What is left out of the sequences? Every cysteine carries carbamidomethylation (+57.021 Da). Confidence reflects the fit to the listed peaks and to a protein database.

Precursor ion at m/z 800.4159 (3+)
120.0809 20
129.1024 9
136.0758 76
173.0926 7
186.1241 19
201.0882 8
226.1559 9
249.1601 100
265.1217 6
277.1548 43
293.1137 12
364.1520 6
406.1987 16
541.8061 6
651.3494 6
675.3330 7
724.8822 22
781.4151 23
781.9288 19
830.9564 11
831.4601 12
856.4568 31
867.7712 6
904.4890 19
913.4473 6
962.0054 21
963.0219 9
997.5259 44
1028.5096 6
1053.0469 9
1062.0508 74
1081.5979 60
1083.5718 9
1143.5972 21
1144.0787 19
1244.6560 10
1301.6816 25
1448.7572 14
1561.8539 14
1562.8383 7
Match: LYEADFVLFGYPKPENLLRD
Conf.: 0.99
Modifications: none
Elemental formula: C114H167N25O32
Precursor mass error: +2.1 ppm
Bond coverage: 12 of 19
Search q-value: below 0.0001
Source protein: Carbohydrate sulfotransferase 12 (Chst12, Q99LL3)
Residues: 400-419
Species: Mus musculus
Residues whose order the peaks leave open: P12-K13, P14-D20
Identified fragments:
imm(F): 120.0809
imm(Y): 136.0758
EA-CO internal: 173.0926
EA internal: 201.0882
PK internal: 226.1559
a2+: 249.1601
b2+: 277.1548
YE internal: 293.1137
YEA internal: 364.1520
b3+: 406.1987
y11++: 651.3494
y12++: 724.8822
y13++: 781.4151
y14++: 830.9564
y14++ isotope: 831.4601
y7+: 856.4568
y15++: 904.4890
y16++: 962.0054
y17++: 997.5259
y18-H2O++: 1053.0469
y18++: 1062.0508
y9+: 1081.5979
y19++: 1143.5972
y10+: 1244.6560
y11+: 1301.6816
y12+: 1448.7572
y13+: 1561.8539

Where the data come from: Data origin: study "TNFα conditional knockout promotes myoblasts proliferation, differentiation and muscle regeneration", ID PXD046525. The sample analysed here came from Mus musculus. The sample: material: primary myoblasts; genotype: floxed control (Tnf flox); time: 2 days differentiation; extract: nuclear protein fraction. The enzyme used for digestion was trypsin. Instrument and fragmentation method: Orbitrap Exploris 480, HCD.